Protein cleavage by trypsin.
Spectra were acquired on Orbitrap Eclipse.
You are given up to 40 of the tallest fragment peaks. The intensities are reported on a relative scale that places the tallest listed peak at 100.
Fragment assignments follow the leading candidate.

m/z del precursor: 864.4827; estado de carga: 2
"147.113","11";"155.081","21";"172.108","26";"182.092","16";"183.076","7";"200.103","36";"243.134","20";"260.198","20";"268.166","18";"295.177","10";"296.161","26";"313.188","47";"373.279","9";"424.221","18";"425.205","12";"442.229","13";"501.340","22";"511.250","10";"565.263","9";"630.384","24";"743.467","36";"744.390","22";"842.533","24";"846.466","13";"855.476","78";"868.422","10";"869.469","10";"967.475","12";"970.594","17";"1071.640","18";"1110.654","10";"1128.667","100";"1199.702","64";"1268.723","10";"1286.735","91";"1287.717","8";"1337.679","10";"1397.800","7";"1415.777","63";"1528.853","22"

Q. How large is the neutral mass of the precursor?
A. It comes to 1726.951 Da, via (m/z − 1.00728) × 2.

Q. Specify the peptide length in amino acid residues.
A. Its length is 16 residues.

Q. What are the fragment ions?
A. 147.113 (y1 +K); 260.198 (y2 +L); 373.279 (y3 +I); 501.340 (y4 +Q); 630.384 (y5 +E); 743.467 (y6 +L); 842.533 (y7 +V); 970.594 (y8 +Q); 1071.640 (y9 +T); 1128.667 (y10 +G); 1199.702 (y11 +A); 1286.735 (y12 +S); 1415.777 (y13 +E); 1528.853 (y14 +I); 200.103 (b2 +QA); 313.188 (b3 +I); 442.229 (b4 +E); 1110.654 (y10-H2O); 1268.723 (y12-H2O); 182.092 (b2-H2O); 183.076 (b2-NH3); 295.177 (b3-H2O); 296.161 (b3-NH3); 424.221 (b4-H2O); 425.205 (b4-NH3); 511.250 (b5-H2O); 868.422 (b9-H2O); 967.475 (b10-H2O); 1337.679 (b13-H2O); 172.108 (a2); 855.476 (parent-H2O²⁺); 243.134 (internal-IE)

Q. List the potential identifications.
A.
  QAIESAGTQVLEQILK (confidence 99%)

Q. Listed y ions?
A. y1, y2, y3, y4, y5, y6, y7, y8, y9, y10, y11, y12, y13 and y14.

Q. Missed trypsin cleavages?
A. Zero missed sites.